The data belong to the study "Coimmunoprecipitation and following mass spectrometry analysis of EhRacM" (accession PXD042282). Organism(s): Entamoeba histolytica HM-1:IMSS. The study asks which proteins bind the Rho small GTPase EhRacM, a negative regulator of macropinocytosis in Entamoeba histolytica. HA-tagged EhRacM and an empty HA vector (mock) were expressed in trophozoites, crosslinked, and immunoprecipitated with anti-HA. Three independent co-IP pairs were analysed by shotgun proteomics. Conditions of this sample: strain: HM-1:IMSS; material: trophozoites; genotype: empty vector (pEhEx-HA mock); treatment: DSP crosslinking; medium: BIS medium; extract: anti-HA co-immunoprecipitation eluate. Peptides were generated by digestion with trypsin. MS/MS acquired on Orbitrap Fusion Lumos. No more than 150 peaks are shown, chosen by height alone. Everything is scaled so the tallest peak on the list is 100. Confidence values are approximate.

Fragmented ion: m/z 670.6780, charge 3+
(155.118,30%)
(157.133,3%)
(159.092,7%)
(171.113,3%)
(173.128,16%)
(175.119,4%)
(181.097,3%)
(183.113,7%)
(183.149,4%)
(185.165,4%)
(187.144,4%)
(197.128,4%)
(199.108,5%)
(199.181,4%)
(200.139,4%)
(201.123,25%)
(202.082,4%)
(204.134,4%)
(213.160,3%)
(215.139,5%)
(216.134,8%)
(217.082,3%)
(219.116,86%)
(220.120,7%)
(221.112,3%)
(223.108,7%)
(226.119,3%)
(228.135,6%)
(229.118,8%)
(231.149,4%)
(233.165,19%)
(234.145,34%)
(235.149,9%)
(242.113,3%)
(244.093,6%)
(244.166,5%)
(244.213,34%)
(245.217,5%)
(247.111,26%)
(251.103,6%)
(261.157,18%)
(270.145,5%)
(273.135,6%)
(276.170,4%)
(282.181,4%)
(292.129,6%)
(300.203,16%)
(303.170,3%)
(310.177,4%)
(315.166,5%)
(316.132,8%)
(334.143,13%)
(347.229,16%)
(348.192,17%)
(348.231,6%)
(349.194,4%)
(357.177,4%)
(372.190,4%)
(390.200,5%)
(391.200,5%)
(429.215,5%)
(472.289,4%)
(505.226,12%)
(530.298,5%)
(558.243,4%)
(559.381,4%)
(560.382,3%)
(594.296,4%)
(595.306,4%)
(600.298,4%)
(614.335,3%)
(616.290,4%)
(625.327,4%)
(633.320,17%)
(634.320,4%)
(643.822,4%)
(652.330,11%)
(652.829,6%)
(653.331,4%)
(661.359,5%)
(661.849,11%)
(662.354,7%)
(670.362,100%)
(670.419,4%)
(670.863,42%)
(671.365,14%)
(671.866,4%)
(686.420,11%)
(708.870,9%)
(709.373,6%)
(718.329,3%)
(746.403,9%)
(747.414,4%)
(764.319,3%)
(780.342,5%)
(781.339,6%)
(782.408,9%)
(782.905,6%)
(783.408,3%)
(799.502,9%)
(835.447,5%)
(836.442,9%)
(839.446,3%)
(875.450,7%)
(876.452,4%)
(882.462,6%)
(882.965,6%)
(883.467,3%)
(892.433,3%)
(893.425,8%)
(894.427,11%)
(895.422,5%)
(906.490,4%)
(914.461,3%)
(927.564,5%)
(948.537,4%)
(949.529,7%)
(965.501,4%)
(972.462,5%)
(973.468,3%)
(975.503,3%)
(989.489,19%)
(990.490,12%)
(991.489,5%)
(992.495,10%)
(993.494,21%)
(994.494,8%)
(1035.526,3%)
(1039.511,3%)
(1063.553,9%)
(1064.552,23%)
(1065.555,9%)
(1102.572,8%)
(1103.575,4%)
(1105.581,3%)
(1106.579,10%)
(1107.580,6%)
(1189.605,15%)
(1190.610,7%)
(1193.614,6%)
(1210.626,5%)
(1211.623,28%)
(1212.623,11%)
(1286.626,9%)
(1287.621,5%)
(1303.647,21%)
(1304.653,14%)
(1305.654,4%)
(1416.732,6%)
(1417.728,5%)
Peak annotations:
- b2-CH4SO, 183.113
- a2, 219.116
- a2 M+1, 220.120
- b2, 247.111
- y2, 261.157
- b3-CH4SO, 270.145
- internal INS, 315.166
- b3-H2O, 316.132
- b3, 334.143
- internal SLF, 348.192
- internal SLF M+1, 349.194
- internal LNE, 357.177
- y3-H2O, 372.190
- y3, 390.200
- b4-H2O, 429.215
- y4, 505.226
- b5-CH4SO, 530.298
- b5, 594.296
- y5-NH3, 616.290
- y5, 633.320
- y5 M+1, 634.320
- y11++, 652.330
- y11++ M+1, 652.829
- y11++ M+2, 653.331
- y12++, 708.870
- y12++ M+1, 709.373
- y6, 746.403
- y13++, 782.408
- y13++ M+1, 782.905
- y13++ M+2, 783.408
- y7, 875.450
- y7 M+1, 876.452
- y15++, 882.462
- y15++ M+1, 882.965
- y15++ M+2, 883.467
- y8-NH3, 972.462
- y8-NH3 M+1, 973.468
- y8, 989.489
- y8 M+1, 990.490
- y9, 1102.572
- y9 M+1, 1103.575
- y10, 1189.605
- y10 M+1, 1190.610
- y11-NH3, 1286.626
- y11-NH3 M+1, 1287.621
- y11, 1303.647
- y11 M+1, 1304.653
- y11 M+2, 1305.654
- y12, 1416.732
- y12 M+1, 1417.728
Best match: M(+15.99)VSLFINSLNEIKDENK
Confidence: secure
Modified residues: oxidation on M1
Calculated monoisotopic mass: 2009.0139 Da
Error: -0.9 ppm
Explained intensity: 36%
Cleavages seen: 14 of 16
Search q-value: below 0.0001
Source protein: THO complex subunitTHOC2 C-terminal domain-containing protein (EHI_185590, C4M8D0)
Protein positions: 159-175
Order not shown by the fragments: M1-V2, N16-K17
Likely also present: KFDLC(+57.02)DLVLSK (2+), giving y2 234.145, b2 276.170, y3 347.229, b3 391.200, y5 559.381, b8 991.489